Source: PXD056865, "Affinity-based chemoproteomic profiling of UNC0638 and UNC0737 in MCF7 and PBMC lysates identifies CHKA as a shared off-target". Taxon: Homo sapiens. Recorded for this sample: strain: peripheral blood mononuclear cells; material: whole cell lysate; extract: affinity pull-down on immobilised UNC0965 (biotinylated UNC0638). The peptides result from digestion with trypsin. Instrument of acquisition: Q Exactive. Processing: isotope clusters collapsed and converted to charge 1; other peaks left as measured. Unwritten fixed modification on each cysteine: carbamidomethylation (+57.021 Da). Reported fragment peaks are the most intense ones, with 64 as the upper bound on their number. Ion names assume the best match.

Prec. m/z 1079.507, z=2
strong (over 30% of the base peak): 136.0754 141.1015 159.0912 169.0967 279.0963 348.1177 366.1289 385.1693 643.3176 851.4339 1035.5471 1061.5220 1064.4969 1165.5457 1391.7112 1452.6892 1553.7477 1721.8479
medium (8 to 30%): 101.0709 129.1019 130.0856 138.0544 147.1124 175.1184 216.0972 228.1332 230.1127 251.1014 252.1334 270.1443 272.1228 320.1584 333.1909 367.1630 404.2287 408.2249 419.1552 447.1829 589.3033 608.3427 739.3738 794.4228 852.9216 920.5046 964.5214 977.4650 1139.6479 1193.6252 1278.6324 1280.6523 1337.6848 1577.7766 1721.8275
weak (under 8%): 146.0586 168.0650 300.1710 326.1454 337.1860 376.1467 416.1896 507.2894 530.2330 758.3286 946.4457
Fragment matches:
y1-H2O	129.1019
y1-NH3	130.0856
Imm-Y	136.0754
int. AP-CO	141.1015
y1	147.1124
Imm-W	159.0912
int. AP	169.0967
int. GTA	230.1127
a2	251.1014
int. PAT-H2O	252.1334
int. PAT	270.1443
b2	279.0963
y2-NH3	320.1584
y2	337.1860
b3-H2O	348.1177
b3	366.1289
int. PATD	385.1693
y3	408.2249
b4-H2O	419.1552
y4	507.2894
y5	608.3427
y6	794.4228
y7	851.4339
y17-NH3++	852.9216
y8	964.5214
y9	1035.5471
y11	1193.6252
y12	1280.6523
y13	1337.6848
y14	1452.6892
y15	1553.7477
y17	1721.8479
Best match: YDSAPATDGSGTALGWTVAW(+3.99)K
Est. probability: 0.90
Next best: none found
Mods: oxidation to kynurenine on W20
Theoretical neutral mass: 2157.0015 Da
Explained intensity: 64%
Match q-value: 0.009
Protein: Streptavidin (P22629)
Organism: Streptomyces avidinii
Precursor neutral mass: 2156.999 Da